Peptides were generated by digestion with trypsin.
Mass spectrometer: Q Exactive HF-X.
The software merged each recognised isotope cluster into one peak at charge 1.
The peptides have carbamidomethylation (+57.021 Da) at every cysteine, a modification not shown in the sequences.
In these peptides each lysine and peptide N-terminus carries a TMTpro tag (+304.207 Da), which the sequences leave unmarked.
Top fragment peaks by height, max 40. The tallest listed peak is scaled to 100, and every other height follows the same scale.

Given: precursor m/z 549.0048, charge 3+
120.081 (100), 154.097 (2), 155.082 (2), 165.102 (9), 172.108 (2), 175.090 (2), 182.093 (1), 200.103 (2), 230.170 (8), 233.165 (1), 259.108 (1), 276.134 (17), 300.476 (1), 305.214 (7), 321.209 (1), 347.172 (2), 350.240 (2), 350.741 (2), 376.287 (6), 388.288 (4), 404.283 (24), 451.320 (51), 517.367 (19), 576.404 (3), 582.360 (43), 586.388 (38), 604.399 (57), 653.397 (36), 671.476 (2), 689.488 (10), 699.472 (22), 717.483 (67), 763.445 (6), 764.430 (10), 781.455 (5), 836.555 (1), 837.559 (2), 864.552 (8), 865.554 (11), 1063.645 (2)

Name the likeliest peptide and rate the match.
1) VISLFQAMK | confident, 99%

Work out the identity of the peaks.
  451.32 y1 +K
  582.36 y2 +M
  653.40 y3 +A
  781.46 y4 +Q
  404.28 b1 +V
  517.37 b2 +I
  604.40 b3 +S
  717.48 b4 +L
  864.55 b5 +F
  1063.65 b7 +QA
  763.45 y4-H2O
  764.43 y4-NH3
  586.39 b3-H2O
  699.47 b4-H2O
  376.29 a1
  576.40 a3
  689.49 a4
  836.56 a5
  172.11 int QA-CO
  200.10 int QA
  276.13 int FQ
  347.17 int FQA
  120.08 imm F
  305.21 tag ion

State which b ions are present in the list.
b1, b2, b3, b4, b5 and b7.

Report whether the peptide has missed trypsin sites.
No missed sites.

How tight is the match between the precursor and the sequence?
The error is -0.2 ppm relative to the theoretical m/z of 549.0049.